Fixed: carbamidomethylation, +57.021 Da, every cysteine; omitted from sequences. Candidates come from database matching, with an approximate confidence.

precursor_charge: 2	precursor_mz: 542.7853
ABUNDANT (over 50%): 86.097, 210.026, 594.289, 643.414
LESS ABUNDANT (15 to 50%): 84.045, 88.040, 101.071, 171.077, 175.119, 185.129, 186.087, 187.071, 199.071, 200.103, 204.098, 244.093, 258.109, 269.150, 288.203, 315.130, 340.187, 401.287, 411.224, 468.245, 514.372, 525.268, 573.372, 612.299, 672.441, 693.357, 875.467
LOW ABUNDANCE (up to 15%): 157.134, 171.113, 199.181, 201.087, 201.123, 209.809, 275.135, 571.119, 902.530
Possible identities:
- (+26)-IEAAGGSVVAQG	probable, 90%
Mass error: +0.0 ppm; Cleavages seen: 8 of 11; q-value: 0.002; Measured neutral mass: 1083.556 Da; Residues the ladder does not order: I1-E2, Q11-G12
Interpreted peaks:
204.098  y2
275.135  y3
269.150  b2
340.187  b3
411.224  b4
468.245  b5
525.268  b6
612.299  b7
186.087  y2-H2O
187.071  y2-NH3
258.109  y3-NH3
594.289  b7-H2O
693.357  b8-H2O
200.103  int AAG
84.045  imm(E-H2O)
86.097  imm(L/I)
101.071  imm(Q)

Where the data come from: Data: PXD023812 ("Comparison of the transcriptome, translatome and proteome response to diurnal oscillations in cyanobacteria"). Origin (species): Synechocystis sp. PCC 6803 substr. GT-I. Experimental condition: strain: PCC 6803 substrain GT-I; material: cells; medium: BG-11; setting: turbidostat photobioreactor, artificial day-night light regime, 7% CO2. Proteins were cut into peptides with trypsin. Instrument used: Q Exactive HF. Fragmentation used: HCD.